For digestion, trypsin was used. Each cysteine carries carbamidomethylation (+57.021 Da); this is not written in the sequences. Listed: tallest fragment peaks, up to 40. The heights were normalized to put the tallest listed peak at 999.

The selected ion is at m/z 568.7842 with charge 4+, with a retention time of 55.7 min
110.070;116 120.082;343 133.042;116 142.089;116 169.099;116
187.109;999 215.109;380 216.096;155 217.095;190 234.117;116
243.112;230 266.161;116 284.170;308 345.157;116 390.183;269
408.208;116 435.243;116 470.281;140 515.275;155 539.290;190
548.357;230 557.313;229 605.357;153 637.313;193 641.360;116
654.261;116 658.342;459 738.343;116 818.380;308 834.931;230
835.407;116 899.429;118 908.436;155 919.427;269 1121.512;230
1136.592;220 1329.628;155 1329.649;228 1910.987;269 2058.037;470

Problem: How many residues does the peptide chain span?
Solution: A total of 20 residues.

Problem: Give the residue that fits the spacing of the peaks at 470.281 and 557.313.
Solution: The two peaks differ by 87.032; this matches serine (S), residue mass 87.032.

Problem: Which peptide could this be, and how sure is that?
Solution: DVFNQLLIHAAMTCTSSVHK (0.99)

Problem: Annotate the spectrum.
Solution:
mz,ion
187.109,a2
2058.037,y18
658.342,y6
120.082,Imm-F
284.170,y2
818.380,y7
919.427,y8
1910.987,y17
834.931,y15²⁺
1121.512,y10
557.313,y5
539.290,y5-H2O
1329.628,y12
470.281,y4
110.070,Imm-H
133.042,Imm-C(cam)
266.161,y2-H2O